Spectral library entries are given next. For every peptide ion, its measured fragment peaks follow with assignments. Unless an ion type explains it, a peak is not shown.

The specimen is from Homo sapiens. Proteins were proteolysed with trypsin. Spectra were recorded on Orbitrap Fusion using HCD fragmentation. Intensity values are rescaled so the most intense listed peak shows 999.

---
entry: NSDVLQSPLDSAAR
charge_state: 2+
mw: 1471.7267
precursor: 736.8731
peaks:
  175.120: 320  # y(1)
  185.057: 99  # b(2)-17
  202.083: 609  # b(2)
  299.100: 101  # b(3)-18
  317.111: 524  # b(3)
  328.188: 217  # internal DVL
  388.185: 103  # a(4)
  404.227: 215  # y(4)
  416.180: 299  # b(4)
  729.393: 640  # y(7)
  816.425: 999  # y(8)
  926.473: 150  # y(9)-18
  927.461: 268  # y(9)-17
  944.485: 751  # y(9)
  1057.569: 867  # y(10)
  1156.643: 142  # y(11)
  1271.668: 111  # y(12)
Estimated probability: 0.99